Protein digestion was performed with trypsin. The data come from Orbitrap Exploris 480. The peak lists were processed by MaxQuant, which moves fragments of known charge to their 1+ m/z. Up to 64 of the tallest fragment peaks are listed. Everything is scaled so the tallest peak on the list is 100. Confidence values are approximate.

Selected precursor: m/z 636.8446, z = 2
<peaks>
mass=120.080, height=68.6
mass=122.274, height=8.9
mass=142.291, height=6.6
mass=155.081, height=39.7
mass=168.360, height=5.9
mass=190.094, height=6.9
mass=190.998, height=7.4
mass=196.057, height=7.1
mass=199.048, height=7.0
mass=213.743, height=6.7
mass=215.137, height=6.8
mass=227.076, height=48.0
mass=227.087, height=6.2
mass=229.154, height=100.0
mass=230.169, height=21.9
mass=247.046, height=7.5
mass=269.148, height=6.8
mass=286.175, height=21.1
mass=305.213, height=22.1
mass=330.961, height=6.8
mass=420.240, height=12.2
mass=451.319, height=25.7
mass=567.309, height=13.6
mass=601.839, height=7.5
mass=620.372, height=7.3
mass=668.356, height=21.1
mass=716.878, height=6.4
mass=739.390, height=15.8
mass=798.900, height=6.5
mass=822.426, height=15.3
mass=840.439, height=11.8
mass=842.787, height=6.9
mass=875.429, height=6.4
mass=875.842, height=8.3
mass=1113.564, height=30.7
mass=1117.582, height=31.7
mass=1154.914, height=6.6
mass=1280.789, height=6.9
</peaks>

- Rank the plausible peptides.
  (tmtpro)-DFTATFGPL (confident)

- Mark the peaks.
  m/z 229.154: y2
m/z 286.175: y3
m/z 420.240: b1
m/z 567.309: b2
m/z 668.356: b3
m/z 739.390: b4
m/z 840.439: b5
m/z 822.426: b5-H2O
m/z 155.081: internal-GP
m/z 120.080: Imm-F
m/z 305.213: tag ion

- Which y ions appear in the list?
  y2 and y3.

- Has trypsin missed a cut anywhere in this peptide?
  No site was missed.